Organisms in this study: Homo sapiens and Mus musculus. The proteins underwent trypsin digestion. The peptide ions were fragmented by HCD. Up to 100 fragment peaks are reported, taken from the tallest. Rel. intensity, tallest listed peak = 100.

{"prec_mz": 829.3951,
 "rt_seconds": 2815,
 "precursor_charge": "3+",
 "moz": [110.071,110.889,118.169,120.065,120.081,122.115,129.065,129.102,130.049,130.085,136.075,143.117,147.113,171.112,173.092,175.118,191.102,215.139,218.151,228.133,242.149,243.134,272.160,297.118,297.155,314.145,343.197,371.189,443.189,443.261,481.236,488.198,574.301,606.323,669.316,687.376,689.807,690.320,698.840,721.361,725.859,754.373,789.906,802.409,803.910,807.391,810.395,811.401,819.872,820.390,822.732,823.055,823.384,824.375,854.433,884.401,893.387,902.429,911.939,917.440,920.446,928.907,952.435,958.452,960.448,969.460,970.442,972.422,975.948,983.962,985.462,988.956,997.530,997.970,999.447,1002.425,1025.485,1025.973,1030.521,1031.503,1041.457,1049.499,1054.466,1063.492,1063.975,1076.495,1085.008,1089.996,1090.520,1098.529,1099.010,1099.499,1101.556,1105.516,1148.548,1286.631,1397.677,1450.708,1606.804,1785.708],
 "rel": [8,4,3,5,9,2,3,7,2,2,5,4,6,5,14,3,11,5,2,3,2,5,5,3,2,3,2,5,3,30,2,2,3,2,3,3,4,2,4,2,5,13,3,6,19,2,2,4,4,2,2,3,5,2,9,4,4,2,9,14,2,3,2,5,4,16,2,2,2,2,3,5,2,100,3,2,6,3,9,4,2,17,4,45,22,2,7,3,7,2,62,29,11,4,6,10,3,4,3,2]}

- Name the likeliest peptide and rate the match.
    AGVLAGHDNRVSC[+57.0215]LGVTDDGMAVAT (prob. 99%)

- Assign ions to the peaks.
  immonium H 110.07; y(1) 120.07; b(2) 129.07; int LG-CO 143.12; int LG 171.11; y(2)-H2O 173.09; y(2) 191.10; b(3) 228.13; int LAG 242.15; y(3)-H2O 272.16; y(4)-H2O 343.20; b(13)++ 669.32; b(8) 721.36; b(14)++ 725.86; b(15)++ 754.37; b(16)++ 803.91; precursor-H2O+++ 823.38; b(17)++ 854.43; b(18)++ 911.94; b(19)-H2O++ 960.45; b(19)++ 969.46; b(20)-H2O++ 988.96; b(20)++ 997.97; b(21)-H2O++ 1054.47; b(21)++ 1063.49; b(22)-H2O++ 1090.00; b(22)++ 1099.01; b(23)++ 1148.55; b(14) 1450.71; b(16) 1606.80